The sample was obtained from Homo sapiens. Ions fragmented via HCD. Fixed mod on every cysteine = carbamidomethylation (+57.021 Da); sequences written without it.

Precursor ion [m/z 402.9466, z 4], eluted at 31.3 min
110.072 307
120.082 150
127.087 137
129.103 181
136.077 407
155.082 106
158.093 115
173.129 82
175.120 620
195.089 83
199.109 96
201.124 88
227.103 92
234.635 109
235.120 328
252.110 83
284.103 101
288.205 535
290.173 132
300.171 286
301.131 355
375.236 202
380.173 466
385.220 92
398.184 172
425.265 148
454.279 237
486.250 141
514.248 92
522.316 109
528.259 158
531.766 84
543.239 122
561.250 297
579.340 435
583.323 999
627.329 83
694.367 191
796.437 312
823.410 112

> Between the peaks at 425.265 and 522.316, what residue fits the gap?
The difference is 97.051, which corresponds to proline (P), residue mass 97.053.

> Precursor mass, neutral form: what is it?
1607.757 Da, from (m/z − 1.00728) × 4.

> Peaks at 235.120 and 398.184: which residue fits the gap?
The gap equals 163.064 and corresponds to tyrosine (Y), which has a residue mass of 163.063.

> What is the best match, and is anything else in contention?
HPYYAGPEDGPHLR [very strong, 99%]

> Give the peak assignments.
175.12 y1 +R, 288.21 y2 +L, 425.27 y3 +H, 522.32 y4 +P, 579.34 y5 +G, 290.17 y5++, 694.37 y6 +D, 823.41 y7 +E, 235.12 b2 +HP, 398.18 b3 +Y, 561.25 b4 +Y, 158.09 y1-NH3, 380.17 b3-H2O, 543.24 b4-H2O, 127.09 internal GP-CO, 155.08 internal GP, 199.11 internal PE-CO, 227.10 internal PE, 110.07 imm(H), 136.08 imm(Y)